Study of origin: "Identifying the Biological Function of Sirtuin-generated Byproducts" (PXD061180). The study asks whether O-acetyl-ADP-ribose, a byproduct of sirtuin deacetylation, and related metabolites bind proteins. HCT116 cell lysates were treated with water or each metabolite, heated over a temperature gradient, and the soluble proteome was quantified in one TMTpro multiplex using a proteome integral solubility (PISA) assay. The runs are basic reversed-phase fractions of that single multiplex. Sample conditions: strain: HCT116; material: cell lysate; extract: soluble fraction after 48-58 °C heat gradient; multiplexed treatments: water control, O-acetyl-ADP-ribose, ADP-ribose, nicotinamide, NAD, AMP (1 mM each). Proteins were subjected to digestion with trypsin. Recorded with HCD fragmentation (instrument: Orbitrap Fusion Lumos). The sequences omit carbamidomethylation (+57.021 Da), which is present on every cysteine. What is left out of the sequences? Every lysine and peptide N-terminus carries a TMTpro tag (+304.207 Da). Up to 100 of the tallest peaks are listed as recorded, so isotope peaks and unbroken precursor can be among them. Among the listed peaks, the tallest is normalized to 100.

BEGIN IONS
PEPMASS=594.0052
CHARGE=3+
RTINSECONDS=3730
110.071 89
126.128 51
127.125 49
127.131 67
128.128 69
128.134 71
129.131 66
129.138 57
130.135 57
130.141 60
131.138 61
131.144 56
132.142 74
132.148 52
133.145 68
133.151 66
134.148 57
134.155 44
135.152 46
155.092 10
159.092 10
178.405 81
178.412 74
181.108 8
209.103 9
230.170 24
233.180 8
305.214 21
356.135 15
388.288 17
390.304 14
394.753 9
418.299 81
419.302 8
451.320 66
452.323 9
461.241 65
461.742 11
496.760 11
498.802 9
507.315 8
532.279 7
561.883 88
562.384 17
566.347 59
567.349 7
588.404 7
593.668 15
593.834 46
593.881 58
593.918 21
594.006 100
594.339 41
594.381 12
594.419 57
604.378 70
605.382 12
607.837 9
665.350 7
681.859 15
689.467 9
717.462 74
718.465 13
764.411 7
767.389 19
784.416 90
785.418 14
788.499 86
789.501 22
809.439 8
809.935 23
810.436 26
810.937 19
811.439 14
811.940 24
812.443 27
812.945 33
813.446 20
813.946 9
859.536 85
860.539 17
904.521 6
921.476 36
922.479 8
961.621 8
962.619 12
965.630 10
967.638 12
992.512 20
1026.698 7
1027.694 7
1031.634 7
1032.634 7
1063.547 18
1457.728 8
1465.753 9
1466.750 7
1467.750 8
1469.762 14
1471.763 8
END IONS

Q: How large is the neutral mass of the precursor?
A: Take the m/z, subtract 1.00728, multiply what remains by 3, and you get 1778.994 Da.

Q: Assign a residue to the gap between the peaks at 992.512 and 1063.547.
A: A difference of 71.035 is observed; it matches alanine (A), residue mass 71.037.

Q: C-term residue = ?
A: K, that is, lysine.

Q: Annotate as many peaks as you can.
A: 451.320 = y1 +K | 566.347 = y2 +D | 784.416 = y3 +W[+31.9898] | 921.476 = y4 +H | 461.241 = y4 2+ | 992.512 = y5 +A | 496.760 = y5 2+ | 1063.547 = y6 +A | 532.279 = y6 2+ | 681.859 = y8 2+ +WL | 418.299 = b1 +I | 604.378 = b2 +W | 717.462 = b3 +L | 788.499 = b4 +A | 859.536 = b5 +A | 498.802 = b6 2+ +H | 607.837 = b7 2+ +W[+31.9898] | 665.350 = b8 2+ +D | 767.389 = y3-NH3 | 390.304 = a1 | 689.467 = a3 | 594.006 = prec 3+ | 181.108 = int. AH-CO | 209.103 = int. AH | 356.135 = int. HW[+31.9898] | 110.071 = Imm-H | 159.092 = Imm-W | 305.214 = tag ion | 126.128 = reporter | 127.125 = reporter | 127.131 = reporter | 128.128 = reporter | 128.134 = reporter | 129.131 = reporter | 129.138 = reporter | 130.135 = reporter | 130.141 = reporter | 131.138 = reporter | 131.144 = reporter | 132.142 = reporter | 132.148 = reporter | 133.145 = reporter | 133.151 = reporter | 134.148 = reporter | 134.155 = reporter | 135.152 = reporter | 419.302 = b1 M+1 | 452.323 = y1 M+1 | 461.742 = y4 2+ M+1 | 567.349 = y2 M+1 | 594.339 = prec 3+ M+1 | 605.382 = b2 M+1 | 718.465 = b3 M+1 | 785.418 = y3 M+1 | 789.501 = b4 M+1 | 860.539 = b5 M+1 | 922.479 = y4 M+1

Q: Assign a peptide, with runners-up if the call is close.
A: IWLAAHW[+31.9898]DK [good, 90%]

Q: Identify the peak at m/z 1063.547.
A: m/z 1063.547 is y6: the last 6 residues (AAHWDK), charge 1+.

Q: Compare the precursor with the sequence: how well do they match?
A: The error is -1.5 ppm, given a calculated m/z of 594.0061.

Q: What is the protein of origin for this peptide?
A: Double-strand-break repair protein rad21 homolog (RAD21, O60216), residues 17 to 25.